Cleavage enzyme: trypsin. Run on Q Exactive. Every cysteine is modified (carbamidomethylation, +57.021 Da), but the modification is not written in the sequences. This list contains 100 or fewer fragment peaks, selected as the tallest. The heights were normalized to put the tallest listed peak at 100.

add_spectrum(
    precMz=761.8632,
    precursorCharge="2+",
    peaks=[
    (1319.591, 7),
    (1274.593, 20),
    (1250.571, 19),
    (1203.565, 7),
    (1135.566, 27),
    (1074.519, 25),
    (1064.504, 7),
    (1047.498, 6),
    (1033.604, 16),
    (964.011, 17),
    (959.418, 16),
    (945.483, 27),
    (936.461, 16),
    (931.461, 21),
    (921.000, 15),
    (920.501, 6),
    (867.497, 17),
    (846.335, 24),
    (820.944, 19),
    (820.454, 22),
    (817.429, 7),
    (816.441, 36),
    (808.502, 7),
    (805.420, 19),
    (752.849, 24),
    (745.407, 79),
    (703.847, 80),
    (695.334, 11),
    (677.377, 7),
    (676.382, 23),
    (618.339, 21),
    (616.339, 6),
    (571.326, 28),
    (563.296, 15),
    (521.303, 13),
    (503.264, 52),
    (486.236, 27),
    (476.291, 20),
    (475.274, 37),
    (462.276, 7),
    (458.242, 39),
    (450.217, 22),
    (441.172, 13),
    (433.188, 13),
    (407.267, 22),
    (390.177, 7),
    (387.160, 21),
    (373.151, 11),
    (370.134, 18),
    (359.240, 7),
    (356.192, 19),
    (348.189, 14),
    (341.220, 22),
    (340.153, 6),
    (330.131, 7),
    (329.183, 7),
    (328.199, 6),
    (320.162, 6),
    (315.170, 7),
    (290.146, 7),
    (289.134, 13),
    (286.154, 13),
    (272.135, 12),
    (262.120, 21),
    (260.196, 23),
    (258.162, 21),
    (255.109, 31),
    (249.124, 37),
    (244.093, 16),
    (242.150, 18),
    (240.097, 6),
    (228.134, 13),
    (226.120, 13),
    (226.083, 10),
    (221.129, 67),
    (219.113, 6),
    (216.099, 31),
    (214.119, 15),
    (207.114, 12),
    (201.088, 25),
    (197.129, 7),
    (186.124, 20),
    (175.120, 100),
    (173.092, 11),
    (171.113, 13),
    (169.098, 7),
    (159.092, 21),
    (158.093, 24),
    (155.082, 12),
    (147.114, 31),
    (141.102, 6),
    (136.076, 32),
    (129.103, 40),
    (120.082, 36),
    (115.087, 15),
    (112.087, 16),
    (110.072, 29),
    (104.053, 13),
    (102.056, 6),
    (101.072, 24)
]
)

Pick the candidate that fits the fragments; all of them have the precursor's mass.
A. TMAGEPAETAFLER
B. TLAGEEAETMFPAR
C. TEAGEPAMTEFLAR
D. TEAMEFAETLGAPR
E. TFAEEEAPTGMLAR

TFAEEEAPTGMLAR, labeled E. Count the b and y ions that match: 3 for A, 1 for B, 2 for C, 1 for D and 10 for E.

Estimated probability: 98%
Identified fragments: 175.120 is y1 | 745.407 is y7 | 221.129 is a2 | 249.124 is b2 | 816.441 is y8 | 120.082 is immonium F | 945.483 is y9 | 1074.519 is y10 | 158.093 is y1-NH3 | 752.849 is prec-H2O++ | 1274.593 is y12 | 112.087 is immonium R-NH3 | 104.053 is immonium M | 359.240 is y3 | 1203.565 is y11 | 330.131 is int. AEE | 102.056 is immonium E | 320.162 is b3
Probable second peptide in the scan: DRDAQMEIIGSMR (2+), giving 272.135 is b2 | 387.160 is b3 | 450.217 is y4 | 563.296 is y5 | 676.382 is y6 | 805.420 is y7 | 936.461 is y8 | 1135.566 is y10